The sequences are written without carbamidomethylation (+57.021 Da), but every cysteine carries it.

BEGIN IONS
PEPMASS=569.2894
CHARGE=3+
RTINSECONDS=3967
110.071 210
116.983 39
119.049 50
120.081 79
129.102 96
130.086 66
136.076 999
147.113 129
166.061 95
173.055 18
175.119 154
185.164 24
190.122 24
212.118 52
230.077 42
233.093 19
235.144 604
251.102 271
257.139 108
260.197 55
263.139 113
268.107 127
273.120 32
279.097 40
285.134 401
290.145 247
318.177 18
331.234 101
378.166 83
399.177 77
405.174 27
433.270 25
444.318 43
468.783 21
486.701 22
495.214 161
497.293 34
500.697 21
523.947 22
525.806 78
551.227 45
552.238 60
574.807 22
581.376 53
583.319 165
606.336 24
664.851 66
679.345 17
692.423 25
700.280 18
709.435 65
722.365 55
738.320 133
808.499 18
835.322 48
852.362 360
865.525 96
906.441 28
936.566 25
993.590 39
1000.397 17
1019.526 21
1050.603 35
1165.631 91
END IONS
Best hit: YVDYN(+0.98)GGAGVQHIALK
Conf.: very high
Other possibilities: none
Monoisotopic mass: 1704.8471 Da
Explained intensity: 59%
Ion assignments:
  110.071 H immonium
  129.102 y1-H2O
  130.086 y1-NH3
  136.076 Y immonium
  147.113 y1
  173.055 N(+0.98)G internal
  230.077 N(+0.98)GG internal
  235.144 a2
  251.102 DY-CO internal
  260.197 y2
  263.139 b2
  279.097 DY internal
  331.234 y3
  378.166 b3
  433.270 y8²⁺
  444.318 y4
  468.783 y9²⁺
  497.293 y10²⁺
  525.806 y11²⁺
  574.807 y12-NH3²⁺
  581.376 y5
  583.319 y12²⁺
  664.851 y13²⁺
  709.435 y6
  722.365 y14²⁺
  808.499 y7
  865.525 y8
  936.566 y9
  993.590 y10
  1050.603 y11
  1165.631 y12

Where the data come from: Organism of origin: Homo sapiens. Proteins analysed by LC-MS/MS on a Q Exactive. Fragmentation = HCD.